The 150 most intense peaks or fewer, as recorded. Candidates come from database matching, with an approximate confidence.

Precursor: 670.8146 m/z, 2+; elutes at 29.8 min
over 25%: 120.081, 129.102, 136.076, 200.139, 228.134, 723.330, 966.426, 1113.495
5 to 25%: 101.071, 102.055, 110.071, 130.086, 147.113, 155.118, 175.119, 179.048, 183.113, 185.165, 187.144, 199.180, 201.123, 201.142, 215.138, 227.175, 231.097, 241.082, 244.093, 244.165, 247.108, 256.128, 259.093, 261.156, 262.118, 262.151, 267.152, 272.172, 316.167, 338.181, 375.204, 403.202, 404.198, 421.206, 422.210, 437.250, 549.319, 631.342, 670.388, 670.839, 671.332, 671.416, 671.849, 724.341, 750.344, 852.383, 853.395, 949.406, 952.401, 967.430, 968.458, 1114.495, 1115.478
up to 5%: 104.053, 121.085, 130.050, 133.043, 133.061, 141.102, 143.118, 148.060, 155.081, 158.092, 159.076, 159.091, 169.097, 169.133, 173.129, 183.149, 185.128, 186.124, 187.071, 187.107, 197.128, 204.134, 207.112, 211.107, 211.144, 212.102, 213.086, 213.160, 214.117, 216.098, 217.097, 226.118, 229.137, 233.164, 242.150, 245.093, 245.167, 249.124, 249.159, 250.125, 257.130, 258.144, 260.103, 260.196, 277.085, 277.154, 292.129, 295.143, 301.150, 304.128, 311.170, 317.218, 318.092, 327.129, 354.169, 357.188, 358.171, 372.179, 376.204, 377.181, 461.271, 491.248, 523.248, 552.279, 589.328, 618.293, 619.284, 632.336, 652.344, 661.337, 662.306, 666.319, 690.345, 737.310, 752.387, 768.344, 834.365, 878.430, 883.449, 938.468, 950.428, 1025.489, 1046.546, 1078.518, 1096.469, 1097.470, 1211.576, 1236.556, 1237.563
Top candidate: NLFNEGNDVYR
Match probability: 99%
Close rivals: none found
Monoisotopic mass: 1339.6157 Da; Explained intensity: 43%; Source protein: Zinc finger CCCH domain-containing protein 7A (ZC3H7A, Q8IWR0); Measured neutral mass: 1339.615 Da
Peaks accounted for: Imm-E (102.055) | Imm-F (120.081) | Imm-F M+1 (121.085) | Imm-Y (136.076) | y1-NH3 (158.092) | EG-CO internal (159.076) | y1 (175.119) | EG internal (187.071) | a2 (200.139) | a2 M+1 (201.142) | b2-NH3 (211.107) | NE-CO internal (216.098) | b2 (228.134) | b2 M+1 (229.137) | NE internal (244.093) | FN internal (262.118) | y2 (338.181) | b3-H2O (357.188) | b3 (375.204) | b3 M+1 (376.204) | y3 (437.250) | y4 (552.279) | b5 (618.293) | p-NH3²⁺ (662.306) | y5 (666.319) | y7 (852.383) | y8-NH3 (949.406) | y8 (966.426) | y8 M+1 (967.430) | y9-NH3 (1096.469) | y9-NH3 M+1 (1097.470) | y9 (1113.495) | y9 M+1 (1114.495)

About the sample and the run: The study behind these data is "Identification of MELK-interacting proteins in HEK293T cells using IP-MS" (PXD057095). The sample comes from Homo sapiens. Experimental condition: strain: HEK293T; material: cell lysate; extract: anti-FLAG immunoprecipitate, 3×FLAG peptide eluate; time: 48 h after transfection. Peptides were produced with trypsin as the protease. Instrument = Q Exactive HF; fragmentation = HCD.